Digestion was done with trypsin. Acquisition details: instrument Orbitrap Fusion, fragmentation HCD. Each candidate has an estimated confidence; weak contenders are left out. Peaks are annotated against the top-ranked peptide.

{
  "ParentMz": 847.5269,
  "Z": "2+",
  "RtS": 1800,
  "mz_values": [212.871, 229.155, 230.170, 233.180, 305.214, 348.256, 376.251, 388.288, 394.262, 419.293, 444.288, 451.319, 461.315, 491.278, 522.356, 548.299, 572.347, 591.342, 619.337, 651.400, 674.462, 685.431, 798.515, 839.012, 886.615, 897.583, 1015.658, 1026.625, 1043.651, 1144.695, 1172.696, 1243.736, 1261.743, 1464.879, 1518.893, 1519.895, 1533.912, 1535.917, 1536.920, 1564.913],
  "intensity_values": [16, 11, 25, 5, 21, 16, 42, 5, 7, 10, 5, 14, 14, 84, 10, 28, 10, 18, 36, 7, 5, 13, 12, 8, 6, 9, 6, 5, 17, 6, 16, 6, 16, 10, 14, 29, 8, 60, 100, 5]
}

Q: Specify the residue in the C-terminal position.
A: That is lysine (K).

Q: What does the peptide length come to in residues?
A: 9 residues long.

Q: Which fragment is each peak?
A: 451.319 = y1 +K[+304.2071] | 522.356 = y2 +A | 651.400 = y3 +E | 461.315 = b1 +[+304.2071]-R | 1043.651 = b6 | 1172.696 = b7 +E | 1243.736 = b8 +A | 572.347 = b2-NH3 | 685.431 = b3-NH3 | 798.515 = b4-NH3 | 897.583 = b5-NH3 | 1026.625 = b6-NH3 | 674.462 = a3 | 1015.658 = a6 | 1144.695 = a7 | 839.012 = precursor-NH3 2+ | 305.214 = tag ion

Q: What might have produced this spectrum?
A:
* [+304.2071]-RQIIVEEAK[+304.2071] - 0.99

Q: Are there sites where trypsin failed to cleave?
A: Total missed: 1 (after R1).